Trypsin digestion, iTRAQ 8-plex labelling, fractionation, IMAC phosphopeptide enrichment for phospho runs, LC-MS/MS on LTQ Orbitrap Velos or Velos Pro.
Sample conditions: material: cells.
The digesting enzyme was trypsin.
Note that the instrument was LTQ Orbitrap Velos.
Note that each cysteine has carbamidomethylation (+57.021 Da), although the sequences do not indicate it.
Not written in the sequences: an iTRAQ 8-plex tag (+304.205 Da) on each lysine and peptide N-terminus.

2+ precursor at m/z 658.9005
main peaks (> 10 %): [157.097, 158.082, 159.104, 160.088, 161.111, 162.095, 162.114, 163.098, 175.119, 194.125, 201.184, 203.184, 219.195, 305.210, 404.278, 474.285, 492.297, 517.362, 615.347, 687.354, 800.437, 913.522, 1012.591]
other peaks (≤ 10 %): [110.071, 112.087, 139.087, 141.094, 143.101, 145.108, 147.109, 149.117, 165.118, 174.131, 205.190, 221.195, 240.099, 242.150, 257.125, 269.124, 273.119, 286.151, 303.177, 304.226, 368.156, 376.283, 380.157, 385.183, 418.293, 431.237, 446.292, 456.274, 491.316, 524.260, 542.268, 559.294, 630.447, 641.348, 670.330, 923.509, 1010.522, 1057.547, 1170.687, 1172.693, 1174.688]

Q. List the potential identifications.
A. VILQQQQR
Confidence in the match: confident, 99%

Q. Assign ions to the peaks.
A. 112.087 imm R-NH3, 175.119 y1, 286.151 y2-NH3, 303.177 y2, 305.210 tag ion, 376.283 a1, 385.183 internal-QQQ, 404.278 b1, 431.237 y3, 517.362 b2, 542.268 y4-NH3, 559.294 y4, 630.447 b3, 670.330 y5-NH3, 687.354 y5, 800.437 y6, 913.522 y7